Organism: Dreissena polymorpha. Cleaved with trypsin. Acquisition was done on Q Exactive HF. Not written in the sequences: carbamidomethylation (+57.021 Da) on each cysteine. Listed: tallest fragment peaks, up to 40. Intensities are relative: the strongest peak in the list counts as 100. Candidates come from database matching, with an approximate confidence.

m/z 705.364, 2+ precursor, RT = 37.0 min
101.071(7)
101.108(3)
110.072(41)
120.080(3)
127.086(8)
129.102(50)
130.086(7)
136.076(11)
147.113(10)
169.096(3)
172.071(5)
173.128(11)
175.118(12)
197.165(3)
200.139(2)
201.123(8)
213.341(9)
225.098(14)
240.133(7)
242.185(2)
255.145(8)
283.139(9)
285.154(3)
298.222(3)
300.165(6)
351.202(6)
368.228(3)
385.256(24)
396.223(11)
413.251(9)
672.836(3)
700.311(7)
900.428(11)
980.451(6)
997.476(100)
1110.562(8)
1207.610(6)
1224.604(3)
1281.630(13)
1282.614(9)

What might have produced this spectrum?
KGNLPSITCTYR
Match confidence: confident
Also possible: none

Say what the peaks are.
101.108 [a1]; 136.076 [imm(Y)]; 169.096 [b2-NH3]; 172.071 [internal-GN]; 173.128 [internal-SI-CO]; 175.118 [y1]; 201.123 [internal-SI]; 283.139 [b3-NH3]; 285.154 [internal-GNL]; 300.165 [b3]; 385.256 [a4]; 396.223 [b4-NH3]; 413.251 [b4]; 700.311 [y5]; 900.428 [y7]; 980.451 [y8-NH3]; 997.476 [y8]; 1110.562 [y9]; 1224.604 [y10]; 1281.630 [y11]

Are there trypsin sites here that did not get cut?
1, located after K1.

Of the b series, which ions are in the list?
b3 and b4.

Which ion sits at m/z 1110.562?
At m/z 1110.562 the ion is y9, which denotes the last 9 residues (LPSITCTYR), charge 1+.